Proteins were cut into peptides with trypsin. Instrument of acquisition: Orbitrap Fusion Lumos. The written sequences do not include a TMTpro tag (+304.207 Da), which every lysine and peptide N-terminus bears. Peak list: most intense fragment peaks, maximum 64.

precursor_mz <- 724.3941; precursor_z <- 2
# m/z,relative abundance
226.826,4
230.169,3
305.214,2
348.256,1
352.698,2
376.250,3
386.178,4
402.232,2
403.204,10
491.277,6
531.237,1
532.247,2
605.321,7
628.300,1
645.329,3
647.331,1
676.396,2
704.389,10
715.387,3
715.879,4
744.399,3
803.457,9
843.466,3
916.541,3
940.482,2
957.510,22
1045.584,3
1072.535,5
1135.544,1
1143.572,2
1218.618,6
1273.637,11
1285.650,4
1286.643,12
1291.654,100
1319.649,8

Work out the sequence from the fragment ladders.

A neutral mass of 1446.774 Da follows from the precursor at m/z 724.3941 with charge 2+.

The y ladder begins at 19.018 (water plus a proton) and is read from the C-terminus:
y ion 403.204: +384.186 = a stretch of undetermined residues
y ion 532.247: +129.043 = E
y ion 645.329: +113.082 = L/I
y ion 744.399: +99.070 = V
y ion 843.466: +99.067 = V
y ion 957.510: +114.044 = N
y ion 1072.535: +115.025 = D
Spacing between the final y ion and MH+: 375.25 = A with the terminal +304.21

b series, read from the N-terminus, starting from a proton (1.007):
b1 376.250: +375.243 = A with the terminal +304.21
b2 491.277: +115.027 = D
b3 605.321: +114.044 = N
b4 704.389: +99.068 = V
b5 803.457: +99.068 = V
b6 916.541: +113.084 = L/I
b7 1045.584: +129.043 = E
From: last b ion; to: whole peptide (MH+ - H2O); difference: 384.19 = a stretch of undetermined residues

Result: ADNVVLE<384.186>, incomplete where a mass is shown. I and L are not distinguished.

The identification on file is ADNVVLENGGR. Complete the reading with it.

- NGGR: calculated 384.187, observed 384.186
The peptide's calculated mass is 1446.775 Da.

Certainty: secure
What each peak is:
* 305.214 = tag ion
* 348.256 = a1
* 376.250 = b1
* 386.178 = y4-17
* 403.204 = y4
* 491.277 = b2
* 532.247 = y5
* 605.321 = b3
* 628.300 = y6-17
* 645.329 = y6
* 676.396 = a4
* 704.389 = b4
* 715.387 = precursor-18^2+
* 715.879 = precursor-17^2+
* 744.399 = y7
* 803.457 = b5
* 843.466 = y8
* 916.541 = b6
* 940.482 = y9-17
* 957.510 = y9
* 1045.584 = b7
* 1072.535 = y10